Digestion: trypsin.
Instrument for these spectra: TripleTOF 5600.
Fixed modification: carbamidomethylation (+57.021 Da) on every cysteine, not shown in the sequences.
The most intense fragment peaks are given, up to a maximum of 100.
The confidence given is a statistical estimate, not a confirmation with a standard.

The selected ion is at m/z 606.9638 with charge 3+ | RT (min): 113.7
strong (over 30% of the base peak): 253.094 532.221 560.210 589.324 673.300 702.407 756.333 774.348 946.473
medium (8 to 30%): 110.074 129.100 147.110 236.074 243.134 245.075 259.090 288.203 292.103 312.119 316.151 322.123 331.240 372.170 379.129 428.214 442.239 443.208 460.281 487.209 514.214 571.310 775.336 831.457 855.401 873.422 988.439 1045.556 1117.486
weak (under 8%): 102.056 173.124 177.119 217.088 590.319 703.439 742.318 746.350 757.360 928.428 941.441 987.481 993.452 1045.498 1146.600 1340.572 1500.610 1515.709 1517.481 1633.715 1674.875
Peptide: DHSGYITVDELEEALK, probability 99%
PTMs: none
Formula: C79H123N19O30
Monoisotopic mass: 1817.8683 Da
Intensity explained: 76%
Bonds covered: 10 of 15
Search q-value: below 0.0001
Residues the ladder does not order: D1-H2, S3-Y5, A14-K16
Explained peaks: {"331.240": "y3", "460.281": "y4", "589.324": "y5", "702.407": "y6", "831.457": "y7", "946.473": "y8", "1045.556": "y9", "1146.600": "y10", "253.094": "b2", "560.210": "b5", "673.300": "b6", "774.348": "b7", "873.422": "b8", "988.439": "b9", "1117.486": "b10", "571.310": "y5-H2O", "322.123": "b3-H2O", "379.129": "b4-H2O", "756.333": "b7-H2O", "855.401": "b8-H2O", "428.214": "b8-H2O²⁺", "532.221": "a5", "746.350": "a7", "243.134": "int. EL", "316.151": "int. TVD", "487.209": "int. DELE", "102.056": "imm. E", "110.074": "imm. H"}